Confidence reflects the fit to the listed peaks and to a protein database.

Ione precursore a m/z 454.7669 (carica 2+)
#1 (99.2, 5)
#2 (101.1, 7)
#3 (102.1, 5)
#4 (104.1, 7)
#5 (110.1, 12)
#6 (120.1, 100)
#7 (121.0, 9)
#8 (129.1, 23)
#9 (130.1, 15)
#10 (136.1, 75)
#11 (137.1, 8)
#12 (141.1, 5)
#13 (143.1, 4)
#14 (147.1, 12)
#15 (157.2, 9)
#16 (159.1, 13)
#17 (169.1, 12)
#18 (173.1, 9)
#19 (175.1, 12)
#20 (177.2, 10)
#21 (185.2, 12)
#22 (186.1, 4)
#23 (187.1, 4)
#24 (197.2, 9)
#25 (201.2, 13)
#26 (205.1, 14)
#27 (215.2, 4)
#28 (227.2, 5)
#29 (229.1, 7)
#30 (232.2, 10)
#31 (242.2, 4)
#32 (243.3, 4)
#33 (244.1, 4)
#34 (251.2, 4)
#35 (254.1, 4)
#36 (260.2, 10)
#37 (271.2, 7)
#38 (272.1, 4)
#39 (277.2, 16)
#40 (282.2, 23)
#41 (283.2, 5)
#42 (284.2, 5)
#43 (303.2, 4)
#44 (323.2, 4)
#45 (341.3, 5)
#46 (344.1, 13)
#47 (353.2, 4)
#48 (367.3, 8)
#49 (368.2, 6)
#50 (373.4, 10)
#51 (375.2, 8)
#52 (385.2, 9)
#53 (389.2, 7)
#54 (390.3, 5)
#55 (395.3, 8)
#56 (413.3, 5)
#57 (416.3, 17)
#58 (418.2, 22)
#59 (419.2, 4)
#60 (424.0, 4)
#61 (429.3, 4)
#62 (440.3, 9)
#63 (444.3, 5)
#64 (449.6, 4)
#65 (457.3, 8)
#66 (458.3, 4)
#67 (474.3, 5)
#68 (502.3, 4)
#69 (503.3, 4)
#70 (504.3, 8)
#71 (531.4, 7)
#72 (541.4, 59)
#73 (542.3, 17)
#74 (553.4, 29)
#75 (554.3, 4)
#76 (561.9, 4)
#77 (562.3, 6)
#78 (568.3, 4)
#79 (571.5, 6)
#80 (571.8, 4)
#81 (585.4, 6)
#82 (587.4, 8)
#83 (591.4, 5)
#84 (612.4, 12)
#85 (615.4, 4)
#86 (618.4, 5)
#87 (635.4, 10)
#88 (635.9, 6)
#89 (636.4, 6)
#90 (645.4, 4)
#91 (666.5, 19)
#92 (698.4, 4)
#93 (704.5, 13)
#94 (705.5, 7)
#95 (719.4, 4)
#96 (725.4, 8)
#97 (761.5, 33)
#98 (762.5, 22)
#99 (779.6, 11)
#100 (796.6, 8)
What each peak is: 136.1: imm. Y; 541.4: y5; 761.5: y7; 129.1: y1-H2O; 542.3: y5+i; 205.1: b2; 704.5: y6; 147.1: y1; 260.2: y2; 373.4: y3; 177.2: a2; 705.5: y6+i; 368.2: b3; 242.2: y2-H2O
Candidates: {"FGYPALLK": 0.99}
Modifications: none
Formula: C46H69N9O10
Calculated mass: 907.5167 Da
Precursor error: +2.8 ppm
Share of listed intensity explained: 28%
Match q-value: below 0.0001
Protein match: N5-carboxyaminoimidazole ribonucleotide synthase (purK, A9A5N1)
Taxon: Nitrosopumilus maritimus
Neutral mass: 907.519 Da

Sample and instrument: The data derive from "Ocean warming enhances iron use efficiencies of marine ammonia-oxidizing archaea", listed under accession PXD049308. Sampled organism(s): Nitrosopumilus maritimus SCM1. The sample: strain: SCM1; material: whole cells; medium: trace metal clean medium with 1 mM ammonia. The proteins underwent trypsin digestion. MS used: Orbitrap Fusion. Fragment masses are of low resolution, good to about 0.5 m/z.